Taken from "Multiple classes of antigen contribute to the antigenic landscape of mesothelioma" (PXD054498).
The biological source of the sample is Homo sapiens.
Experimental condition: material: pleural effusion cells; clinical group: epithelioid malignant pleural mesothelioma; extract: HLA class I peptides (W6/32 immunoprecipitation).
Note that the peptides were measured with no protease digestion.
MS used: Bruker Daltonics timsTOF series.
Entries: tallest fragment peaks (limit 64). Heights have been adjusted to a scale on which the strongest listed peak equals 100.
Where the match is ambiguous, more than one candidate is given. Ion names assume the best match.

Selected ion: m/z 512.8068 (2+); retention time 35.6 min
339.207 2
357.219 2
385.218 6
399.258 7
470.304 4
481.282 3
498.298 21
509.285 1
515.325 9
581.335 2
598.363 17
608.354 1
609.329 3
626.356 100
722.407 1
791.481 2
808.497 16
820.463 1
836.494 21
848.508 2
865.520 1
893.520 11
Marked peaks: y4 399.258, b3 385.218, b4 498.298, b5 626.356, b7 836.494, b8 893.520, b4-17 481.282, b5-18 608.354, b5-17 609.329, a3 357.219, a4 470.304, a5 598.363, a7 808.497, a8 865.520
Best candidate: REVLQPIGL
P(correct): 0.99
Mods: none | Elemental formula: C46H81N13O13 | Theoretical neutral mass: 1023.6077 Da | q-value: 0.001